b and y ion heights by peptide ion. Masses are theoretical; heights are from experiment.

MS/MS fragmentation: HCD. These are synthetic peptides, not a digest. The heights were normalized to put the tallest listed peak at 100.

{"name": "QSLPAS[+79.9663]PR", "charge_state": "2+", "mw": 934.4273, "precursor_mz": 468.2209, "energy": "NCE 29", "mz_values": [175.119, 216.098, 272.172, 304.134, 329.182, 510.207, 607.260, 720.344, 807.376], "intensity_values": [16, 22, 92, 96, 22, 8, 100, 16, 10], "ion": ["y1", "b2", "y2", "y5²⁺", "b3", "y4", "y5", "y6", "y7"]}

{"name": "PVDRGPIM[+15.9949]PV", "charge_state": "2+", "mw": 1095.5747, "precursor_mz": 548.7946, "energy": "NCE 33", "mz_values": [118.086, 197.128, 215.139, 263.143, 311.669, 312.155, 362.174, 368.211, 441.729, 468.257, 525.278, 622.331, 735.415, 882.450, 900.461, 999.529], "intensity_values": [2, 5, 100, 2, 6, 2, 6, 18, 23, 4, 5, 2, 32, 59, 7, 4], "ion": ["y1", "b2", "y2", "b5²⁺", "b6²⁺", "b3", "y3", "b7²⁺", "b8²⁺", "b4", "b5", "b6", "b7", "b8", "y8", "y9"]}

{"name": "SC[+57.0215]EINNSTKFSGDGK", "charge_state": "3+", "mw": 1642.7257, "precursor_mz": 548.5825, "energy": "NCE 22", "mz_values": [204.134, 248.070, 377.113, 463.215, 463.733, 490.197, 520.754, 577.775, 610.283, 634.318, 698.839, 720.807, 778.854], "intensity_values": [8, 25, 8, 2, 1, 2, 3, 18, 3, 30, 100, 4, 3], "ion": ["y2", "b2", "b3", "y5", "y9²⁺", "b4", "y10²⁺", "y11²⁺", "y6", "y12²⁺", "y13²⁺", "b13²⁺", "y14²⁺"]}

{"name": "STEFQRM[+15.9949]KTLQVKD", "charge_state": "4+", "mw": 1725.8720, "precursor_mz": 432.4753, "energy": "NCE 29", "mz_values": [134.045, 189.087, 262.140, 361.208, 378.882, 421.568, 470.590, 489.267, 513.605, 547.287, 567.819, 602.351, 631.848, 703.398, 705.382, 769.903], "intensity_values": [28, 43, 53, 26, 5, 7, 61, 21, 100, 62, 10, 21, 14, 19, 27, 4], "ion": ["y1", "b2", "y2", "y3", "y9³⁺", "y10³⁺", "y11³⁺", "y4", "y12³⁺", "y13³⁺", "y9²⁺", "y5", "y10²⁺", "y6", "y11²⁺", "y12²⁺"]}

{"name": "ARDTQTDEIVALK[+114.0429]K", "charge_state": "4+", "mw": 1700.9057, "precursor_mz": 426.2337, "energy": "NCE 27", "mz_values": [147.113, 222.614, 228.146, 251.671, 286.643, 287.190, 336.724, 337.167, 343.172, 389.251, 444.220, 459.202, 502.335, 572.279, 573.372, 672.440, 673.326, 785.524, 788.353, 914.567, 917.396, 1030.480], "intensity_values": [12, 2, 3, 4, 8, 6, 7, 2, 8, 42, 25, 12, 42, 39, 100, 60, 5, 12, 7, 6, 19, 4], "ion": ["y1", "b4²⁺", "b2", "y3²⁺", "b5²⁺", "y4²⁺", "y5²⁺", "b6²⁺", "b3", "y2", "b4", "b8²⁺", "y3", "b5", "y4", "y5", "b6", "y6", "b7", "y7", "b8", "b9"]}

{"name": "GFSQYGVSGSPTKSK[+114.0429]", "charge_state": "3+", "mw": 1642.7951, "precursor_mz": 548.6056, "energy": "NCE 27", "mz_values": [205.097, 261.156, 292.129, 337.695, 348.188, 381.211, 409.722, 420.188, 453.238, 476.283, 502.772, 531.283, 577.330, 583.251, 612.815, 640.273, 674.383, 676.844, 720.360, 739.341, 761.415, 818.437, 826.373, 883.394, 905.469, 970.427, 1004.537, 1061.559, 1224.622], "intensity_values": [28, 6, 11, 70, 11, 10, 2, 4, 8, 9, 3, 8, 12, 7, 23, 4, 100, 4, 24, 6, 13, 20, 2, 3, 33, 2, 3, 7, 6], "ion": ["b2", "y1", "b3", "y5²⁺", "y2", "y6²⁺", "y7²⁺", "b4", "y8²⁺", "y3", "y9²⁺", "y10²⁺", "y4", "b5", "y11²⁺", "b6", "y5", "y12²⁺", "y13²⁺", "b7", "y6", "y7", "b8", "b9", "y8", "b10", "y9", "y10", "y11"]}

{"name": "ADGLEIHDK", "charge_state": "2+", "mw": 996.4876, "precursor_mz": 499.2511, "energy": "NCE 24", "mz_values": [147.113, 187.071, 244.093, 262.140, 357.177, 399.199, 406.219, 463.733, 486.219, 512.283, 641.325, 736.362, 754.409, 811.431, 851.389, 926.458], "intensity_values": [13, 35, 30, 22, 9, 26, 100, 57, 9, 35, 100, 9, 17, 83, 9, 17], "ion": ["y1", "b2", "b3", "y2", "b4", "y3", "y7²⁺", "y8²⁺", "b5", "y4", "y5", "b7", "y6", "y7", "b8", "y8"]}